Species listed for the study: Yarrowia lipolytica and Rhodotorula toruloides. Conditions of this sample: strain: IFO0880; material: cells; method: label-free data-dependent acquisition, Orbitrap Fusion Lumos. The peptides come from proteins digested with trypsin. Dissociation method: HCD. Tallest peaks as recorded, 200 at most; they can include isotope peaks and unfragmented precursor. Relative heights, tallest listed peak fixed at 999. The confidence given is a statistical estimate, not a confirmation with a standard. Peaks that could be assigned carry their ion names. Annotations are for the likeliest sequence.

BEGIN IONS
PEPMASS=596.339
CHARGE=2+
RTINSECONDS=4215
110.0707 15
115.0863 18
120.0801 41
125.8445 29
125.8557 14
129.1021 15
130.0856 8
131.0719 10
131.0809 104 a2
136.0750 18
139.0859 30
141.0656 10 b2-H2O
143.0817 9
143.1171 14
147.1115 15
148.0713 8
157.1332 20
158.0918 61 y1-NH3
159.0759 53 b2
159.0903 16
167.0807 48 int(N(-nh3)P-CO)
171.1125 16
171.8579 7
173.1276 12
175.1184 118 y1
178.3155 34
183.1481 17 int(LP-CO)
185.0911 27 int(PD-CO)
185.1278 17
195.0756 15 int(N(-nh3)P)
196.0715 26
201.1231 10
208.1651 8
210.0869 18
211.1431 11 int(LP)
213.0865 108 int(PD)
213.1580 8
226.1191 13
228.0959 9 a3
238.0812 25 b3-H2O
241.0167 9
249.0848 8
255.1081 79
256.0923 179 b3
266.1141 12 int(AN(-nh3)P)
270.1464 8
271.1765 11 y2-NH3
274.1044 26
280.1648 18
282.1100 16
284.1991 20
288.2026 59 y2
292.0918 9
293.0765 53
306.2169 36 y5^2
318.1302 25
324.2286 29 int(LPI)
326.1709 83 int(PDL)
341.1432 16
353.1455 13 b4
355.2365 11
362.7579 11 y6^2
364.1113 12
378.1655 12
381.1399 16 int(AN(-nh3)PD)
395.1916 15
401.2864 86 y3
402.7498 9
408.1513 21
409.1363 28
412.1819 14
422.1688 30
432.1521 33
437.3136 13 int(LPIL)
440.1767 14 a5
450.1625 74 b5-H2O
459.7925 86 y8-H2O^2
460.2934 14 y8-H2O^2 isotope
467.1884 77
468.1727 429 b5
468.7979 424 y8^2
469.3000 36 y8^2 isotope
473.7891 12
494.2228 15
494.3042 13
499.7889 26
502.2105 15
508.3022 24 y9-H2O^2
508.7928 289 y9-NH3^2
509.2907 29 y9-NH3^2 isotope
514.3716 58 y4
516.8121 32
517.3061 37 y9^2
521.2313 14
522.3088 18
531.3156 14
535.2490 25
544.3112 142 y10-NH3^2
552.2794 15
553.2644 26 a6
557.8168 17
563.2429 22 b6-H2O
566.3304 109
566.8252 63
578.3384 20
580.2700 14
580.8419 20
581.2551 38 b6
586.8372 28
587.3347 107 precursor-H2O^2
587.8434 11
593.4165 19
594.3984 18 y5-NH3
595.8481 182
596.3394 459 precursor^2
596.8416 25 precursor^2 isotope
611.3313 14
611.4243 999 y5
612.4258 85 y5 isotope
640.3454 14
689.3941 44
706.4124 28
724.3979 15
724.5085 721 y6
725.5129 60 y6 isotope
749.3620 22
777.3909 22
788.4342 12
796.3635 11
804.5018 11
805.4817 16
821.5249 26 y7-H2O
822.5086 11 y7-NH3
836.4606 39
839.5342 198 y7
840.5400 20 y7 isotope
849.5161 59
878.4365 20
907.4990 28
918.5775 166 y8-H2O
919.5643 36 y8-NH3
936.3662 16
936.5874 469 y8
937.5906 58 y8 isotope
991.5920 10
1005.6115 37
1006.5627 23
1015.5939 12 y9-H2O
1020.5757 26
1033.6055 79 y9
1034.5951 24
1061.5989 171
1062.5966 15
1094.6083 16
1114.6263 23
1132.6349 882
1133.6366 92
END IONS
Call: SAN(-nh3)PDLPILIR
Est. probability: 0.90
Modifications: ammonia loss on N3
Explained intensity: 66%
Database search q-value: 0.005
Source protein: RHTO0S01e07294g1_1 (FGENESH: predicted gene_10.40, A0A061AF79)
Protein positions: 42-52
Organism: Rhodotorula toruloides
Order taken from the database: S1-A2